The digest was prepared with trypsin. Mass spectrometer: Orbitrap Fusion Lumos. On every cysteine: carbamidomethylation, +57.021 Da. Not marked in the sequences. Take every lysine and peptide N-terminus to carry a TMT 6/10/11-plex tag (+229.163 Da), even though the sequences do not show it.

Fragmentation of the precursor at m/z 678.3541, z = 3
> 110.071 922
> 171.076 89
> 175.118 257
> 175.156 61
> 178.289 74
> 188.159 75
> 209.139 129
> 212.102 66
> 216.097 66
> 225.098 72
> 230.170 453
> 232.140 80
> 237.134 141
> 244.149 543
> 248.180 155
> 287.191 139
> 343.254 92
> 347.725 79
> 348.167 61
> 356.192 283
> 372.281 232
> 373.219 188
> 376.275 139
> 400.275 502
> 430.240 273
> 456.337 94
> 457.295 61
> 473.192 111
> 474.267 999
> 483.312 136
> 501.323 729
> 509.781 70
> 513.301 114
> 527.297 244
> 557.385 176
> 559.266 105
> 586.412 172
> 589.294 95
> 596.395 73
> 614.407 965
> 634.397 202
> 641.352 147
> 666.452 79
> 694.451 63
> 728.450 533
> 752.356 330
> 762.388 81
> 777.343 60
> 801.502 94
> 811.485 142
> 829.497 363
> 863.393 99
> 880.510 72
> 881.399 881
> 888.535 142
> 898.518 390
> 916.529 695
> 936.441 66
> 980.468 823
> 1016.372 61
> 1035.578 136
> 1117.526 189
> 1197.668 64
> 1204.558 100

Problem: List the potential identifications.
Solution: GITINTSHVEYDTPTR
Conf.: 99%
Competing matches: -

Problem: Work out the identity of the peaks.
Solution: immonium H at 110.07 | y1 at 175.12 | internal HV-CO at 209.14 | internal NT at 216.10 | internal SH at 225.10 | tag ion at 230.17 | internal HV at 237.13 | b1 at 287.19 | y3-NH3 at 356.19 | a2 at 372.28 | y3 at 373.22 | b2 at 400.28 | y4 at 474.27 | b3-H2O at 483.31 | b3 at 501.32 | b8++ at 527.30 | y9++ at 559.27 | a4 at 586.41 | y5 at 589.29 | b4-H2O at 596.40 | b4 at 614.41 | b10++ at 641.35 | b5 at 728.45 | y6 at 752.36 | a6 at 801.50 | b6-H2O at 811.49 | b6 at 829.50 | y7-H2O at 863.39 | y7 at 881.40 | a7 at 888.54 | b7-H2O at 898.52 | b7 at 916.53 | y8 at 980.47 | b8-H2O at 1035.58 | y9 at 1117.53 | y10 at 1204.56

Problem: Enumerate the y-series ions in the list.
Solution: y1, y3, y4, y5, y6, y7, y8, y9 and y10.

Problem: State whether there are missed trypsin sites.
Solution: None were missed.